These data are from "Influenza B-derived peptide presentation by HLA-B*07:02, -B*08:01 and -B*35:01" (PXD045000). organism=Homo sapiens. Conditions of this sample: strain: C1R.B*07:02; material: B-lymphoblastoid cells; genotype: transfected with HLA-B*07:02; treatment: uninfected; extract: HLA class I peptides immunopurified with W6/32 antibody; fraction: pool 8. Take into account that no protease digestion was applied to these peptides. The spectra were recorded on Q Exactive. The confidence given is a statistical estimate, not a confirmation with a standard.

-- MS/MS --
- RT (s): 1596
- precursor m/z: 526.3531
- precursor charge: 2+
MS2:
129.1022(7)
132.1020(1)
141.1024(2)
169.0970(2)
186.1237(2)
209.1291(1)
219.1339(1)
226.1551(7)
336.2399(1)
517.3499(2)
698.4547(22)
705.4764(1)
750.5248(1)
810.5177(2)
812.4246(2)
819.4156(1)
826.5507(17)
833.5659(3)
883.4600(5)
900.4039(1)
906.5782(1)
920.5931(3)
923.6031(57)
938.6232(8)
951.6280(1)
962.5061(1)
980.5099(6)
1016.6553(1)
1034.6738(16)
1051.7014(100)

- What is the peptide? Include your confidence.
  KPKPRILSI, 99%

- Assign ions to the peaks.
    1051.7014 precursor
  923.6031 y8
  698.4547 y6
  826.5507 y7
  226.1551 b2
  833.5659 b7
  517.3499 precursor-H2O++
  219.1339 y2
  132.1020 y1
  336.2399 b3-H2O
  705.4764 int. PKPRIL
  906.5782 y8-NH3
  209.1291 b2-NH3

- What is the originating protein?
  Microtubule-associated protein 9 (MAP9, Q49MG5), residues 147 to 155.

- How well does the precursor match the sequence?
  Referenced to the computed m/z of 526.3530, the error is +0.3 ppm.